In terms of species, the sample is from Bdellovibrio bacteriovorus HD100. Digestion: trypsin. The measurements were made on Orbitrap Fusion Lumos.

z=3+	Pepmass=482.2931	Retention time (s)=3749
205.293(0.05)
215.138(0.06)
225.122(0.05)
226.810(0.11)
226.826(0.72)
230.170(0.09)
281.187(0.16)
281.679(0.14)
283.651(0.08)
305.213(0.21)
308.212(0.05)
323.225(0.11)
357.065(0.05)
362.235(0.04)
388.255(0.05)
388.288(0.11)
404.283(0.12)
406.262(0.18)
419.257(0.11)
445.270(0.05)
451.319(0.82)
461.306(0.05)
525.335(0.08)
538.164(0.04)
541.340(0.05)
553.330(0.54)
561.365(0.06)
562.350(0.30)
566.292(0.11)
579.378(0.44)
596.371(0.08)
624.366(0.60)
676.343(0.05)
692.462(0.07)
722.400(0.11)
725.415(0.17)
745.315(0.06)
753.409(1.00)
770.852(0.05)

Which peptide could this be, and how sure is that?
[+304.2071]-TFAELQK[+304.2071] (prob. 0.98)

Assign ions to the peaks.
y1 = 451.319, y2 = 579.378, y3 = 692.462, b1 = 406.262, b2 = 553.330, b3 = 624.366, b4 = 753.409, y2-H2O = 561.365, y2-NH3 = 562.350, y2-NH3++ = 281.679, a2 = 525.335, a3 = 596.371, a4 = 725.415, tag ion = 305.213

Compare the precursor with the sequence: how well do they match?
Calc. m/z 482.2934, error -0.5 ppm.

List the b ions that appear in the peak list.
b1, b2, b3 and b4.

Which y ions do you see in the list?
y1, y2 and y3.